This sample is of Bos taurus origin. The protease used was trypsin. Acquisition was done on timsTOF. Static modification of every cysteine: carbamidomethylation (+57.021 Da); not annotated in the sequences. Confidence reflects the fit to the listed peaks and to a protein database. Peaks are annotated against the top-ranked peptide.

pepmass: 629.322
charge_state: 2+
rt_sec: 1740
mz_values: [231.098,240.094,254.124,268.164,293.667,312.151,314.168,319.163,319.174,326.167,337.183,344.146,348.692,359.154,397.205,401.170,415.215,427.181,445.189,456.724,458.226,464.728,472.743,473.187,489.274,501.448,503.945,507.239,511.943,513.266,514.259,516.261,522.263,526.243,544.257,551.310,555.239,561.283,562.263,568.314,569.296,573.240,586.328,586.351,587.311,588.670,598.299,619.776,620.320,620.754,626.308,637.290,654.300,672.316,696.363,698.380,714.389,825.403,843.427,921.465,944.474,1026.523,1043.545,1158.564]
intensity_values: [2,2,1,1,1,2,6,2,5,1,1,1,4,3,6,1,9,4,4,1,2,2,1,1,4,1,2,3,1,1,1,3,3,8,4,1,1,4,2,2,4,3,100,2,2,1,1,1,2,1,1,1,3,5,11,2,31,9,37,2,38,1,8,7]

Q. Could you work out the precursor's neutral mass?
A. 1256.629 Da, where the mass equals 2 times (m/z − 1.00728).

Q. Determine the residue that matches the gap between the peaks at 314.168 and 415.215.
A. The two peaks differ by 101.047; this matches threonine (T), residue mass 101.048.

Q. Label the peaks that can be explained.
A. 319.174 -> y_3; 489.274 -> y_5; 586.328 -> y_6; 293.667 -> y_6++; 714.389 -> y_7; 843.427 -> y_8; 944.474 -> y_9; 472.743 -> y_9++; 1043.545 -> y_10; 1158.564 -> y_11; 314.168 -> b_3; 415.215 -> b_4; 544.257 -> b_5; 672.316 -> b_6; 568.314 -> y_6-H2O; 569.296 -> y_6-NH3; 696.363 -> y_7-H2O; 348.692 -> y_7-H2O++; 825.403 -> y_8-H2O; 513.266 -> y_10-H2O++; 397.205 -> b_4-H2O; 526.243 -> b_5-H2O; 654.300 -> b_6-H2O; 921.465 -> b_9-H2O; 516.261 -> a_5; 620.320 -> precursor-H2O++; 231.098 -> int. TE; 268.164 -> int. PGL; 359.154 -> int. TEQ; 445.189 -> int. DVTE; 458.226 -> int. VTEQ

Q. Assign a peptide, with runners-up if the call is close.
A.
* VDVTEQPGLSGR: high, 99%

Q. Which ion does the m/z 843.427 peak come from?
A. Peak m/z 843.427 -> y_8: the last 8 residues (EQPGLSGR), charge 1+.

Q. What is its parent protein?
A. Thioredoxin-related transmembrane protein 1 (TMX1, Q0Z7W6), residues 83 to 94.

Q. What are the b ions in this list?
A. b3, b4, b5 and b6.